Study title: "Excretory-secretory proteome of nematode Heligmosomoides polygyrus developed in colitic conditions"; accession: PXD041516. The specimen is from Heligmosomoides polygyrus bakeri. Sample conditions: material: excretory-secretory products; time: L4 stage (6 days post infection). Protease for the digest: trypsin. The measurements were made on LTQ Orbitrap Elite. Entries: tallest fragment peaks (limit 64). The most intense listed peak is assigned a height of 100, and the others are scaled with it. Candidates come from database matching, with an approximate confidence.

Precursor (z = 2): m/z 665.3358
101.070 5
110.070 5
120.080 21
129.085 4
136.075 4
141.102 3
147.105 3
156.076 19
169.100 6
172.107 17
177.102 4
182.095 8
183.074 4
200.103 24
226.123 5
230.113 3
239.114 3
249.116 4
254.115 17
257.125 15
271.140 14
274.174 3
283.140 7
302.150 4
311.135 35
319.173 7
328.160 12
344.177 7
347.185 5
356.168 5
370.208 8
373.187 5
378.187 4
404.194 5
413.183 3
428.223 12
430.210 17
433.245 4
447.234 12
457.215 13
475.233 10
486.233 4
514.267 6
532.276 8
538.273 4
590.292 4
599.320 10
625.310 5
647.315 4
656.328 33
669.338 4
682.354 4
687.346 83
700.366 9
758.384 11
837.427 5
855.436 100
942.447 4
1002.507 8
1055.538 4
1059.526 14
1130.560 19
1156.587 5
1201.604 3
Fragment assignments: 156.076 y1, 257.125 y2, 370.208 y3, 590.292 y5, 687.346 y6, 344.177 y6++, 758.384 y7, 855.436 y8, 428.223 y8++, 1002.507 y9, 1059.526 y10, 1130.560 y11, 1201.604 y12, 200.103 b2, 271.140 b3, 328.160 b4, 475.233 b5, 239.114 y2-H2O, 669.338 y6-H2O, 837.427 y8-H2O, 182.095 b2-H2O, 183.074 b2-NH3, 254.115 b3-NH3, 311.135 b4-NH3, 457.215 b5-H2O, 625.310 b7-H2O, 942.447 b10-H2O, 1055.538 b11-H2O, 1156.587 b12-H2O, 101.070 a1, 172.107 a2, 447.234 a5, 656.328 precursor-H2O++, 302.150 int. GFP, 373.187 int. AGFP, 486.233 int. PAPGY, 532.276 int. PGYLT, 599.320 int. PAPGYL, 110.070 immonium H, 120.080 immonium F, 136.075 immonium Y
Leading candidate: QAAGFPAPGYLTH (very high)
PTMs: none | Calculated mass: 1328.6513 Da | Explained intensity: 83% | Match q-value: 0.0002 | Specificity: one end was not made by the enzyme | Residues the ladder does not order: G9-Y10